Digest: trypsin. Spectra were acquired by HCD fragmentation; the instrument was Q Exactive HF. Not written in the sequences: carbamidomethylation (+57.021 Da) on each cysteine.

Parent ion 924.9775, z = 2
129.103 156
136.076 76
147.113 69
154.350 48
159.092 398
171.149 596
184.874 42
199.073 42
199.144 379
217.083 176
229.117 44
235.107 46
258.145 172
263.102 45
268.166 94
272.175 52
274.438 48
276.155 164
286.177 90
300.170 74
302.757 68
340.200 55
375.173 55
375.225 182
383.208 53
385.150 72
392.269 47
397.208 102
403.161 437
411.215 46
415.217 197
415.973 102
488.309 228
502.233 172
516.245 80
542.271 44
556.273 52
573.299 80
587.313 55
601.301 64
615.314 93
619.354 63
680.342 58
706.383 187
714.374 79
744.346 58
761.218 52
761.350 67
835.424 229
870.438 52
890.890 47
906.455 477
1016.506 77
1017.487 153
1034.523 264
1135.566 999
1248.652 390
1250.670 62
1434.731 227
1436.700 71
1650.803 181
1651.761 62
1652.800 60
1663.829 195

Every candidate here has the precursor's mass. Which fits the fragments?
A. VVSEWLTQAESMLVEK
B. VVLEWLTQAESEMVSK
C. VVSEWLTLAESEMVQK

The answer is A, VVSEWLTQAESMLVEK. Matched ions (b and y): 18 for A, 3 for B and 11 for C.

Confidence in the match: 99%
Peak labels: y1 +K = 147.113, y2 +E = 276.155, y3 +V = 375.225, y4 +L = 488.309, y5 +M = 619.354, y6 +S = 706.383, y7 +E = 835.424, y8 +A = 906.455, y9 +Q = 1034.523, y10 +T = 1135.566, y11 +L = 1248.652, y12 +W = 1434.731, y14 +SE = 1650.803, b2 +VV = 199.144, b3 +S = 286.177, b4 +E = 415.217, b5 +W = 601.301, b6 +L = 714.374, y1-H2O = 129.103, y2-H2O = 258.145, y9-H2O = 1016.506, y9-NH3 = 1017.487, b3-H2O = 268.166, b4-H2O = 397.208, a2 = 171.149, SE-H2O internal = 199.073, SE internal = 217.083, VE internal = 229.117, WL-CO internal = 272.175, WL internal = 300.170, SEW-H2O internal = 385.150, SEW internal = 403.161, VSEW internal = 502.233, SEWL internal = 516.245, immonium W = 159.092